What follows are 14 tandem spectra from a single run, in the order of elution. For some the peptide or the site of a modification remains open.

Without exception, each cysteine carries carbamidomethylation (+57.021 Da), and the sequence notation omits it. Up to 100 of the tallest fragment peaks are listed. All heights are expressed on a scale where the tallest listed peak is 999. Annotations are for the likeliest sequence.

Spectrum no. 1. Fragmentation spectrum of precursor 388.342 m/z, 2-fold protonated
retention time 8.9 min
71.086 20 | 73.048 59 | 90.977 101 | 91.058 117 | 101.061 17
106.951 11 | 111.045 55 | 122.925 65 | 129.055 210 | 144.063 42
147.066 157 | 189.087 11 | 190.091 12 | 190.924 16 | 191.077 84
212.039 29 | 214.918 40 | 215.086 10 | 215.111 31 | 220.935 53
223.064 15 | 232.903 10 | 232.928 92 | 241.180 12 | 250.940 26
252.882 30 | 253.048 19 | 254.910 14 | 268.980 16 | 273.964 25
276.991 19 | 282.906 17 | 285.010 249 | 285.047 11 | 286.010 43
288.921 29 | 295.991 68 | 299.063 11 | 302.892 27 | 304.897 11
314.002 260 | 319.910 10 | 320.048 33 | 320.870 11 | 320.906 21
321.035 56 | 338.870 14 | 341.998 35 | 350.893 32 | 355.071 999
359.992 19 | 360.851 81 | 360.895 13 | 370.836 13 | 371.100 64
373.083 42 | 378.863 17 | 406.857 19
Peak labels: no assignments
Sequence: unassigned

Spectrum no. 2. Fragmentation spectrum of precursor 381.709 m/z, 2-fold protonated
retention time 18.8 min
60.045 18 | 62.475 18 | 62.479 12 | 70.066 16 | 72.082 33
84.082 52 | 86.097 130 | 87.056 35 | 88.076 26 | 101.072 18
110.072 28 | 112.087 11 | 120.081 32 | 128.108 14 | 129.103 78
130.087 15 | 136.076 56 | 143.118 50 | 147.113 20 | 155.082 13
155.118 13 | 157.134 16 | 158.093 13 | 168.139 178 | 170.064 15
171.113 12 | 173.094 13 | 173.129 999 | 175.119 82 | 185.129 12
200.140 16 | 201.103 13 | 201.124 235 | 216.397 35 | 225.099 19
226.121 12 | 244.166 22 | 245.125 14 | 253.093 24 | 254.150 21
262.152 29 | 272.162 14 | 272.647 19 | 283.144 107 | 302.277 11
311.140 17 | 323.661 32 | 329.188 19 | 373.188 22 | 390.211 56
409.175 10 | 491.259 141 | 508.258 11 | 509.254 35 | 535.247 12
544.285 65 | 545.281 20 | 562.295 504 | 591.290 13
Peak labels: 60.045 a1 | 86.097 immonium L/I | 101.072 immonium Q | 112.087 immonium R-NH3 | 155.082 internal-AT-H2O | 157.134 internal-LA-CO | 158.093 y1-NH3 | 173.094 internal-AT | 173.129 a2 | 175.119 y1 | 185.129 internal-LA | 201.124 b2 | 244.166 a3 | 245.125 y2-NH3 | 254.150 b3-H2O | 262.152 y2 | 272.162 b3 | 272.647 y5-H2O++ | 329.188 y6-H2O++ | 373.188 y3-NH3 | 390.211 y3 | 491.259 y4 | 544.285 y5-H2O | 562.295 y5
Sequence: SLATQSR - 80%

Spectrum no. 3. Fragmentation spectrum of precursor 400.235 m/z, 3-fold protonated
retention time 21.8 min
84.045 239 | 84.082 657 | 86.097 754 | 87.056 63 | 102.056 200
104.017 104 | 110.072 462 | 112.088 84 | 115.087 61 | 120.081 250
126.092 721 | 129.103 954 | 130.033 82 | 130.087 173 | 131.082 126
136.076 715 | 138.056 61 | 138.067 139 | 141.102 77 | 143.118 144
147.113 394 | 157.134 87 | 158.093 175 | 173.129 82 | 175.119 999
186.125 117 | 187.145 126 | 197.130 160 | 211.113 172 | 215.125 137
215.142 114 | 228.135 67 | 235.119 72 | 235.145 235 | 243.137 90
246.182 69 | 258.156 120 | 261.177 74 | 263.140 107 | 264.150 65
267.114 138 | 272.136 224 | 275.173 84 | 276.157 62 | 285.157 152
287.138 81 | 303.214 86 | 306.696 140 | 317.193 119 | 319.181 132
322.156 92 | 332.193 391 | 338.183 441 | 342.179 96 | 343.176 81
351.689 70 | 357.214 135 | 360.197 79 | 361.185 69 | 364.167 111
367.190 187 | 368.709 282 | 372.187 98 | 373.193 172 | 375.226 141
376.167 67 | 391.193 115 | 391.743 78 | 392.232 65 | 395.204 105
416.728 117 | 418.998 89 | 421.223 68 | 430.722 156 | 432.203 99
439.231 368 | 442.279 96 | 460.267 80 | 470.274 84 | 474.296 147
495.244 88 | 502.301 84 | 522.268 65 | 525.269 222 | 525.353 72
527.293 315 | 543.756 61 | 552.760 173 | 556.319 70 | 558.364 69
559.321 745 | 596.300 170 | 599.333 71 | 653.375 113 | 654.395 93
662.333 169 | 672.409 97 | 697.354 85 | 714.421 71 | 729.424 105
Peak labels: 84.082 immonium K-NH3 | 86.097 immonium L/I | 87.056 immonium N | 112.088 immonium R-NH3 | 143.118 a2 | 158.093 y1-NH3 | 175.119 y1 | 285.157 b3 | 303.214 y2 | 372.187 b4 | 556.319 b6 | 653.375 b7 | 714.421 y7
Sequence: VANSIAPGSVKR - 55%

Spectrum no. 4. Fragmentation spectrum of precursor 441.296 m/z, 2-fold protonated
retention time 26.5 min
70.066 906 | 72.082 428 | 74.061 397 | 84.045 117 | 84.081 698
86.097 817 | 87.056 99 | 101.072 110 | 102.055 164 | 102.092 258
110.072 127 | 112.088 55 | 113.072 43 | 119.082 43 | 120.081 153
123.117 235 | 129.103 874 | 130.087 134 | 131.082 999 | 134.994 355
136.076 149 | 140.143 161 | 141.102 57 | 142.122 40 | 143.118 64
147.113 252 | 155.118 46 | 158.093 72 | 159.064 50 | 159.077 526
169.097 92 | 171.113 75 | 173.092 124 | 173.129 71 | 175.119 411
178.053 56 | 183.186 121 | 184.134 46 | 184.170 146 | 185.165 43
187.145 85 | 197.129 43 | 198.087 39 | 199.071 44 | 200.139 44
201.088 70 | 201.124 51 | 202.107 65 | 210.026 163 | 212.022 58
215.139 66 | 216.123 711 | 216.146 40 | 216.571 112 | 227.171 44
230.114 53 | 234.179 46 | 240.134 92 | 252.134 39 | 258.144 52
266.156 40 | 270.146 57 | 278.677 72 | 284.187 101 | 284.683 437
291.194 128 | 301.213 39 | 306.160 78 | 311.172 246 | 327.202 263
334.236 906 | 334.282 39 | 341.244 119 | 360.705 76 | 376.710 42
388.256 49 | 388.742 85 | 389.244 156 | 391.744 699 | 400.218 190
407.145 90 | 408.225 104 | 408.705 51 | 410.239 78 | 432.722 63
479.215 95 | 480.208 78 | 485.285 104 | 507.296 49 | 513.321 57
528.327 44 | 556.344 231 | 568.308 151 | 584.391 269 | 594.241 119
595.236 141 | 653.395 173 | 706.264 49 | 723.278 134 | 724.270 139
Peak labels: no assignments
Sequence: no confident match
Part of the spectrum fits: KEAAPATPPAAAVK, charge 3, m/z 441.25; its peaks: 147.113 y1 | 258.144 b2 | 388.256 y4 | 400.218 b4 | 556.344 y6 | 568.308 b6 | 653.395 y7

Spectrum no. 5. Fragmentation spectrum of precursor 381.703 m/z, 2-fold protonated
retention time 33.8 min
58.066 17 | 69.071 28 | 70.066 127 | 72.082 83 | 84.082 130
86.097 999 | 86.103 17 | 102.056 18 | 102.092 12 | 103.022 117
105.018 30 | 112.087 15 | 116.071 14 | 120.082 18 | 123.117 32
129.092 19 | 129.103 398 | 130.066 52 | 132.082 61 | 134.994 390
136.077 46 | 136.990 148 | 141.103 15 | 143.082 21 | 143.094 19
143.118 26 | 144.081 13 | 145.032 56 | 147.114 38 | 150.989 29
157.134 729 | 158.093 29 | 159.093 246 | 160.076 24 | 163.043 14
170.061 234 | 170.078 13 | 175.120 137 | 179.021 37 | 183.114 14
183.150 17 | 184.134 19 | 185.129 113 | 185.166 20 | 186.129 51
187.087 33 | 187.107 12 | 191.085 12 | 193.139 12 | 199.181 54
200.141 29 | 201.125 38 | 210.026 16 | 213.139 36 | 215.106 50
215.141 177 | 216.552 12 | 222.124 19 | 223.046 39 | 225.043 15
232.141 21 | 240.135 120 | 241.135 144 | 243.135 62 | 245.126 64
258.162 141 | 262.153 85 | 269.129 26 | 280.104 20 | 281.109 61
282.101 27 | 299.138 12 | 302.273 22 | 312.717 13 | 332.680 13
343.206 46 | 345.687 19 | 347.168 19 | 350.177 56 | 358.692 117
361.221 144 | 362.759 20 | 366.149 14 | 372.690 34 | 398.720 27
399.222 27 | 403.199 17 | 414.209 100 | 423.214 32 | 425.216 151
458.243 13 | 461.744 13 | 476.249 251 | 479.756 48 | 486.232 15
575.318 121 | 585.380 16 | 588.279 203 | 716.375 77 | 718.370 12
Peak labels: no assignments
Sequence: not identified

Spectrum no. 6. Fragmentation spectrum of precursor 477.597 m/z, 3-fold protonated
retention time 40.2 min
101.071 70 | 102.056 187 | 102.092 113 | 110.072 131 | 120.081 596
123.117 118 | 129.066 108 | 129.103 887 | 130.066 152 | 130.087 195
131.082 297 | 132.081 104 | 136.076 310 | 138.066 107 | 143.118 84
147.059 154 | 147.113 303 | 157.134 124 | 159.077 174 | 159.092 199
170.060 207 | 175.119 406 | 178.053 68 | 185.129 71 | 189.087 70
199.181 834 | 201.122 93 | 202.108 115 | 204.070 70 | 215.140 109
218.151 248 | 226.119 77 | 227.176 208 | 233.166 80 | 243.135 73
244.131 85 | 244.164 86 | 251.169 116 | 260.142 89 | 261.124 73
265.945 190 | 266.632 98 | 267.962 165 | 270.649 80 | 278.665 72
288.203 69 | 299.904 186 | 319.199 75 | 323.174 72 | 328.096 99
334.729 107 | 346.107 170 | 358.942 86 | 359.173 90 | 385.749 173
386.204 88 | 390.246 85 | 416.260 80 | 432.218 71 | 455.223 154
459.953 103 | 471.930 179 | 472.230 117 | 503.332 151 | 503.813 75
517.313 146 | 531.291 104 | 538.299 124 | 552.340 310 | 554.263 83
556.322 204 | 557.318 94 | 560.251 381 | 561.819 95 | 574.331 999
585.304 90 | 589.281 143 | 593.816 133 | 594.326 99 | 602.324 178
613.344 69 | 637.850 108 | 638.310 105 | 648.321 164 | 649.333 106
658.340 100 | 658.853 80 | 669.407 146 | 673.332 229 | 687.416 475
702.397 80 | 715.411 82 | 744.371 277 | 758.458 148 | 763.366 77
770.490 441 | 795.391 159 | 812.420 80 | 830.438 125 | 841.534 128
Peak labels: 101.071 immonium Q | 102.056 immonium E | 175.119 y1 | 244.164 a2 | 278.665 y5-H2O++ | 288.203 y2 | 416.260 y3 | 517.313 y4 | 556.322 y5-H2O | 560.251 b4 | 574.331 y5 | 669.407 y6-H2O | 673.332 b5 | 687.416 y6 | 744.371 b6 | 758.458 y7
Sequence: K[+14.0157]EQCLALGTQLR - 98%
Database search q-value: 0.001

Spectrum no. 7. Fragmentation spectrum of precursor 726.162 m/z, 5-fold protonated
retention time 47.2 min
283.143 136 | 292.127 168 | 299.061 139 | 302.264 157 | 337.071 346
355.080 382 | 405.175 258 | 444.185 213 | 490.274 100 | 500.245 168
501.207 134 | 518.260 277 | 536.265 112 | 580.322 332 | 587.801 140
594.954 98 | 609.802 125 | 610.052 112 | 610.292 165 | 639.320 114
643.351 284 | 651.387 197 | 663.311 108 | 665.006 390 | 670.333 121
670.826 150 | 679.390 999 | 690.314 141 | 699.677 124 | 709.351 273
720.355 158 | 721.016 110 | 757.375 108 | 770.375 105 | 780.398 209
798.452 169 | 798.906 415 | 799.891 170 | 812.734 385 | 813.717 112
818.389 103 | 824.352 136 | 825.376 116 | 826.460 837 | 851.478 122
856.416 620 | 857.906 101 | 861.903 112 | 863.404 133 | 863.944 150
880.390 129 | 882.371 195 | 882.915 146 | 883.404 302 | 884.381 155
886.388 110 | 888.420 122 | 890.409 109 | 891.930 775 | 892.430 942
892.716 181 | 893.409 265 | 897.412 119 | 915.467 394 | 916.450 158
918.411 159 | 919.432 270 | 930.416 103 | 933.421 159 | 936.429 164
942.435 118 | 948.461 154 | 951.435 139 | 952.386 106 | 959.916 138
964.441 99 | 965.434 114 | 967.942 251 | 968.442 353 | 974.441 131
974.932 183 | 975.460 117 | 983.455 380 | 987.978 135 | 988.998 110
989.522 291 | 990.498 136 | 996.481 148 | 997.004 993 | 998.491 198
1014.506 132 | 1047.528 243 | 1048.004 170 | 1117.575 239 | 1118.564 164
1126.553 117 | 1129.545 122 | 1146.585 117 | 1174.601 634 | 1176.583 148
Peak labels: no assignments
Sequence: unknown

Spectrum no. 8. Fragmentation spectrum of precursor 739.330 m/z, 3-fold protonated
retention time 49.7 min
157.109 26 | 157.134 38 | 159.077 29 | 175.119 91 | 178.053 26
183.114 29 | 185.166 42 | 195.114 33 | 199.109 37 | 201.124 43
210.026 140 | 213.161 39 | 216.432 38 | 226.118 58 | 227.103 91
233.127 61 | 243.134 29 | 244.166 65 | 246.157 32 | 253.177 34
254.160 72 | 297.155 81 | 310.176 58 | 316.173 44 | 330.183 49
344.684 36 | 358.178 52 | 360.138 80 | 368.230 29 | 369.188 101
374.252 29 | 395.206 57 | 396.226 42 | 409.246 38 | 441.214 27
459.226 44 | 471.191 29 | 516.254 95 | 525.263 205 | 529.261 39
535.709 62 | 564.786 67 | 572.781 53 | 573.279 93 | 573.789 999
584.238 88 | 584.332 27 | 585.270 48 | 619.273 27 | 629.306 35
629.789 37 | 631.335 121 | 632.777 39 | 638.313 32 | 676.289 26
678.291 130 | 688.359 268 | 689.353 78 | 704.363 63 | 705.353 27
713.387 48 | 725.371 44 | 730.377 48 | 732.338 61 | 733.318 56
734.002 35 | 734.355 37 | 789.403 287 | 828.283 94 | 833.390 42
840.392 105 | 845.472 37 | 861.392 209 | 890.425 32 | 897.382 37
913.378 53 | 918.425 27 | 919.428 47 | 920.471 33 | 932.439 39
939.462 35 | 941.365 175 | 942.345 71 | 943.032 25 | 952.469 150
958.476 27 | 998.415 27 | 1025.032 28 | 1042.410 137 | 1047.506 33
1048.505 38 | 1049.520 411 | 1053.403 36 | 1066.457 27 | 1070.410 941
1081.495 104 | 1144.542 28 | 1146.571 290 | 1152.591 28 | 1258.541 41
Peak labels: no assignments
Sequence: no confident match

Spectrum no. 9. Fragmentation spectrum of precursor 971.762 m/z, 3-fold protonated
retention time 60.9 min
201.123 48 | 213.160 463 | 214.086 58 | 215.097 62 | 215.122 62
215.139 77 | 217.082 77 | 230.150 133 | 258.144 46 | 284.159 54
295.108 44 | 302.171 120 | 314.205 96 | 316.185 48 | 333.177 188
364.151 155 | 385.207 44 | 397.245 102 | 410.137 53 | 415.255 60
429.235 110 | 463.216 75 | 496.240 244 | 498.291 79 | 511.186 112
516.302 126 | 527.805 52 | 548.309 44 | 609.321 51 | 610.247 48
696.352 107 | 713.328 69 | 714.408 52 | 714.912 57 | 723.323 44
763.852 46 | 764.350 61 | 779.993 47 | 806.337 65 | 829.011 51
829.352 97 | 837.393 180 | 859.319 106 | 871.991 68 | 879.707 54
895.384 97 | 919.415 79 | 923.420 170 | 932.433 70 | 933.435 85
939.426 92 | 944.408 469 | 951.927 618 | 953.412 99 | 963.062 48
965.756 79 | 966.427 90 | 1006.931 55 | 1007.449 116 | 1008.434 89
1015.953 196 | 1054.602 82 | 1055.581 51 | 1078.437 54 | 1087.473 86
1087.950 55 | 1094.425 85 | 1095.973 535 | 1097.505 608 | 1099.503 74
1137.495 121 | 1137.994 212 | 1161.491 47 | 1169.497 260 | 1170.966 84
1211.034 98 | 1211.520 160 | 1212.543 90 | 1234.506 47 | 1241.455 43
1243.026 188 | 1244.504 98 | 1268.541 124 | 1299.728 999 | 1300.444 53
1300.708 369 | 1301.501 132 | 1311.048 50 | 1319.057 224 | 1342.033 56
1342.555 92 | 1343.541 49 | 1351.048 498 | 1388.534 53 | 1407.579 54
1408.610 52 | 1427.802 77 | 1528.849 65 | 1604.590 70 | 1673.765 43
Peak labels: no assignments
Sequence: not identified

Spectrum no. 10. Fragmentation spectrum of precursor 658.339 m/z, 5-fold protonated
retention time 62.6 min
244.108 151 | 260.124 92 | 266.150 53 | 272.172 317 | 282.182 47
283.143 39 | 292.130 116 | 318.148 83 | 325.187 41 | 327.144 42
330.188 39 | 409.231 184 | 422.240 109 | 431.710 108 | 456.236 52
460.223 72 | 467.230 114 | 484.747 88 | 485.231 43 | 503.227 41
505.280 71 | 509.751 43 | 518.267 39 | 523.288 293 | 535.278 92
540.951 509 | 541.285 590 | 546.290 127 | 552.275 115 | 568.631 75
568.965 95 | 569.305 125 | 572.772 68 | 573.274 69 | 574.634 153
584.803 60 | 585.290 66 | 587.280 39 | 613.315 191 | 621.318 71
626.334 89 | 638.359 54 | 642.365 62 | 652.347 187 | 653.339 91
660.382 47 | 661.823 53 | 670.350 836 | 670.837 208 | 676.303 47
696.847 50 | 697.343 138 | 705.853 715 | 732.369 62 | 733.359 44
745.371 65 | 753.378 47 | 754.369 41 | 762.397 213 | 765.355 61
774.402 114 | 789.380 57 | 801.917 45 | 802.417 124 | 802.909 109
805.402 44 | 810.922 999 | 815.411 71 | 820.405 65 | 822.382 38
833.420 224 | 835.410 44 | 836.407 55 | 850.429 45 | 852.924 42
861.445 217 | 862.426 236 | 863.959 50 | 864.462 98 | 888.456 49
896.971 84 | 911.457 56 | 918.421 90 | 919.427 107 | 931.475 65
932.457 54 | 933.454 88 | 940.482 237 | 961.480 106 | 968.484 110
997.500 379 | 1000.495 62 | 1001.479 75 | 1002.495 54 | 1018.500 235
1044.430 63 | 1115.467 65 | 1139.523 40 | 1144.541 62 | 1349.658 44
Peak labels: no assignments
Sequence: none found

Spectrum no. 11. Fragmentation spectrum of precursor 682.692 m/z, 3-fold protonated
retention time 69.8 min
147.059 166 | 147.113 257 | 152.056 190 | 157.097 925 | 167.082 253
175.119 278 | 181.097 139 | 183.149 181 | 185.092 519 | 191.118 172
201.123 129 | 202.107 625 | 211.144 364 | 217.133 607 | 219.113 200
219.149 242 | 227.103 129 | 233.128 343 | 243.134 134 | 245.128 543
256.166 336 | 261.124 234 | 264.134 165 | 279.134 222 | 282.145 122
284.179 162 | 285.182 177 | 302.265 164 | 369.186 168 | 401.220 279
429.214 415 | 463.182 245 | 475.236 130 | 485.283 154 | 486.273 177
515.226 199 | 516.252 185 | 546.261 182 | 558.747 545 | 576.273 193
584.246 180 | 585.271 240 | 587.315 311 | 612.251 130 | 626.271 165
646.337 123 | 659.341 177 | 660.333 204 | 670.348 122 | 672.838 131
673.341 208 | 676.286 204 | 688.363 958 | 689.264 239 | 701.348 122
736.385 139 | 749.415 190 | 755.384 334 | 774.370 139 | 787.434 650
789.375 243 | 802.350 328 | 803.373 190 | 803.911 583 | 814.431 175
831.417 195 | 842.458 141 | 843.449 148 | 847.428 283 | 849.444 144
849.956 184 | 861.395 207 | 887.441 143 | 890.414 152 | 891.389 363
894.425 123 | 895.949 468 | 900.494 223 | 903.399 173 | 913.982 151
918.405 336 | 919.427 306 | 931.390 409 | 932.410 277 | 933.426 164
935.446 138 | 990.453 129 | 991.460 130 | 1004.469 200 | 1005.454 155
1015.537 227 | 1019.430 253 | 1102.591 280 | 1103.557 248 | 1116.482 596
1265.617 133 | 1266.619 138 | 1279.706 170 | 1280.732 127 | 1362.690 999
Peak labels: no assignments
Sequence: no reliable match

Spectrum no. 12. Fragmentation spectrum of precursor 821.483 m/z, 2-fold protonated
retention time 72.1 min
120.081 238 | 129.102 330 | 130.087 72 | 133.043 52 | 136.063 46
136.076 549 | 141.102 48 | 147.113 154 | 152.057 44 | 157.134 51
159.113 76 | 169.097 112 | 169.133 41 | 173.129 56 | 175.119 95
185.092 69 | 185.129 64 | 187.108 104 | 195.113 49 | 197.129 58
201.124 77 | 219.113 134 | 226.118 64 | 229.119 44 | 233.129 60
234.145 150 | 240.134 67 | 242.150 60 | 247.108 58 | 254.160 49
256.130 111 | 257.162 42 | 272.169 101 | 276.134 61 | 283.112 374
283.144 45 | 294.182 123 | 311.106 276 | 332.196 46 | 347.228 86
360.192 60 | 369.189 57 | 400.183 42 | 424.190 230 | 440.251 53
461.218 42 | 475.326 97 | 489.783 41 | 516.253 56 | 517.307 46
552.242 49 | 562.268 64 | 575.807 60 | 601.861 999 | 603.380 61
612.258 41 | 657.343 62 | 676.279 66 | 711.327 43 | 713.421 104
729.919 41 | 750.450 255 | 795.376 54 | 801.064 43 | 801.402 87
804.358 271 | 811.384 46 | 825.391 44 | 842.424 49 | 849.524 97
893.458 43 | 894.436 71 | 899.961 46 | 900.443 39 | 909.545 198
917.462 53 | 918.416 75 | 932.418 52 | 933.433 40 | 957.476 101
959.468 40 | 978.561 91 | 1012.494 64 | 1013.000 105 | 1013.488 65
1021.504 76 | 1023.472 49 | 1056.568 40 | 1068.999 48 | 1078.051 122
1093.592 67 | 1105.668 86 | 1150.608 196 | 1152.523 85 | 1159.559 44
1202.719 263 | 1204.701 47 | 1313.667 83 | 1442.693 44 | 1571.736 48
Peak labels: 129.102 y1-H2O | 130.087 y1-NH3 | 147.113 y1 | 157.134 a2 | 185.129 b2 | 242.150 internal-AGI | 256.130 internal-SPA | 294.182 internal-PPV | 440.251 b5 | 601.861 y12++ | 713.421 y7 | 909.545 y9 | 1105.668 y11 | 1202.719 y12
Sequence: ALSPAPPVPVPVAGIEK - 90%
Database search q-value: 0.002
Likely interfering peptide: M[+15.9949]YIQDKVEEYGDEVFQKLSK, charge 3, m/z 822.40; its peaks: 234.145 y2 | 311.106 b2 | 347.228 y3 | 424.190 b3 | 475.326 y4 | 603.380 y5 | 750.450 y6 | 795.376 b6 | 849.524 y7 | 894.436 b7 | 978.561 y8 | 1093.592 y9 | 1150.608 y10 | 1152.523 b9

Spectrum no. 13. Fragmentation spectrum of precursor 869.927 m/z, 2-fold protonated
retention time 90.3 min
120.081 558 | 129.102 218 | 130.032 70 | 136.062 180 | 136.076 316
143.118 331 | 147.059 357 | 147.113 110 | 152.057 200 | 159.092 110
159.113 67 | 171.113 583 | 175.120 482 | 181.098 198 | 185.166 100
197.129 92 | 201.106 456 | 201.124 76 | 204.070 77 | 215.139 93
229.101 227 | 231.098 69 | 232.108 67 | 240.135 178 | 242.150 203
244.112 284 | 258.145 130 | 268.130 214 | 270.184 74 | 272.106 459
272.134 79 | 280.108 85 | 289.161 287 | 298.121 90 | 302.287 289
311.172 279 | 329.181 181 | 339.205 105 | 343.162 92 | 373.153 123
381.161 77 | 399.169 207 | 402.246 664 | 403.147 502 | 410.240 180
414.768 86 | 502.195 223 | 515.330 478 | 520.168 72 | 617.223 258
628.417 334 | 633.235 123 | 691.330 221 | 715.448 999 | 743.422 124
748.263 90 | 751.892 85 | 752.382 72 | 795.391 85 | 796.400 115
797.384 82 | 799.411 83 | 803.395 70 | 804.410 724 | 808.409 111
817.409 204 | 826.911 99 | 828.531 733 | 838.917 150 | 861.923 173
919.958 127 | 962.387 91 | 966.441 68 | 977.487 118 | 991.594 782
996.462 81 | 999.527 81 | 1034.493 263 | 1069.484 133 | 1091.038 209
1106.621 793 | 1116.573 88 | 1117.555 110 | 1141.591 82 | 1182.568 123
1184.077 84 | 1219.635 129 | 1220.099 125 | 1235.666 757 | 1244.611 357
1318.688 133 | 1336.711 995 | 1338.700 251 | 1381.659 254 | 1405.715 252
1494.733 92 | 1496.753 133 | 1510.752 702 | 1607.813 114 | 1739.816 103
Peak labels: no assignments
Sequence: no reliable match
Part of the spectrum fits: M[+15.9949]PCTEDYLSLILNR, charge 2, m/z 870.92; its peaks: 175.120 y1 | 289.161 y2 | 402.246 y3 | 515.330 y4 | 628.417 y5 | 715.448 y6 | 828.531 y7 | 991.594 y8 | 1106.621 y9 | 1235.666 y10 | 1336.711 y11

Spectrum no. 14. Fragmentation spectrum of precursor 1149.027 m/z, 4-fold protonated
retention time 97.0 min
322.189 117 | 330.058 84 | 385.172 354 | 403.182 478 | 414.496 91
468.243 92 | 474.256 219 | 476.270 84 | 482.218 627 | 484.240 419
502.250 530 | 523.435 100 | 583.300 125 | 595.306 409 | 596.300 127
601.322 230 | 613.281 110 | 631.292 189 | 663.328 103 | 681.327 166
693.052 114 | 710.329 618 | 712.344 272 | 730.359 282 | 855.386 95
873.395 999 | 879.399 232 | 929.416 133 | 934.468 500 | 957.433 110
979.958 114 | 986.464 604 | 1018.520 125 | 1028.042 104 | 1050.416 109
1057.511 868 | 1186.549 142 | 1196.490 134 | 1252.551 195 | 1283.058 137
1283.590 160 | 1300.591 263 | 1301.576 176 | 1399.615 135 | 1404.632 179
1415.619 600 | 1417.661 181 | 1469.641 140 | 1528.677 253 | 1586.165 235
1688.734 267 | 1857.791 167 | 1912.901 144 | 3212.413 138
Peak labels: no assignments
Sequence: unknown

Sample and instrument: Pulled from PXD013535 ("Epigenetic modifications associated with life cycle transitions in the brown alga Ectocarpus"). organism=Ectocarpus siliculosus. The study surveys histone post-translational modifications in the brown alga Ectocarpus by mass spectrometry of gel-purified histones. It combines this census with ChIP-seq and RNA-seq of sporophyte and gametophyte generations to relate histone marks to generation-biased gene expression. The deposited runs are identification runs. Conditions of this sample: strain: Ec32; material: histones from isolated nuclei; extract: acid-extracted histones, SDS-PAGE gel band, protease digest. Proteins were digested with trypsin. MS2 spectra: HCD, acquired on Q Exactive HF-X.